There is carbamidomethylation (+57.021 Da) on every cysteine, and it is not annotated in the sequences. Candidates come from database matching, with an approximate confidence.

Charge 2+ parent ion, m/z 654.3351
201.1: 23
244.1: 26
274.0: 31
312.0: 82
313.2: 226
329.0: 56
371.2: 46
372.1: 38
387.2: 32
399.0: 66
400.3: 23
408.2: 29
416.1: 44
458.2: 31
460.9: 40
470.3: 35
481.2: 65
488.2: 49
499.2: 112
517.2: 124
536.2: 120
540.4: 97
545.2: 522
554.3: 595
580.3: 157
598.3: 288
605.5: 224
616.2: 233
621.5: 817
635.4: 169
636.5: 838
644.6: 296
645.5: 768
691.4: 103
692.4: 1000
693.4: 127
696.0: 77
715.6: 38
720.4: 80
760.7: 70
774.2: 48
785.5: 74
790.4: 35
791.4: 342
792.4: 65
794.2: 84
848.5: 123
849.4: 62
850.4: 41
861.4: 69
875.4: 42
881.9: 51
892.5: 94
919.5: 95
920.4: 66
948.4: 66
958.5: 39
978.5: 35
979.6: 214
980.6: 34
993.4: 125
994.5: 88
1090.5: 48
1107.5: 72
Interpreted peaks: 692.4 y6 | 791.4 y7 | 892.5 y8 | 979.6 y9 | 1107.5 y10 | 554.3 y10^2 | 201.1 b2 | 329.0 b3 | 416.1 b4 | 517.2 b5 | 616.2 b6 | 875.4 y8-17 | 1090.5 y10-17 | 545.2 y10-18^2 | 312.0 b3-17 | 499.2 b5-18 | 598.3 b6-18 | 645.5 prec-18^2 | 693.4 y6 iso1 | 792.4 y7 iso1 | 980.6 y9 iso1
Potential peptides:
- TVQSTVPEDAEK[Label:2H(4)] (85%)
Modified residues: a SILAC label on K12; Molecular formula: C54H86[2H]4N14O23; Mass error: +0.2 ppm; Matched intensity: 50%; Cleavages seen: 5 of 11; Protein match: Dedicator of cytokinesis protein 11 (DOCK11, Q5JSL3); Location: 83-94; Organism: Homo sapiens; Order not shown by the fragments: T1-V2, P7-K12

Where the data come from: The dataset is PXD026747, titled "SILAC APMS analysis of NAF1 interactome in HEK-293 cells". The sample under study is from Homo sapiens. Recorded for this sample: strain: Flp-In T-REx 293; material: cells; time: 3 h induction. Enzyme used for proteolysis: trypsin. Which instrument? LTQ Orbitrap Elite. Low-resolution MS/MS; allow 0.5 m/z on fragment masses.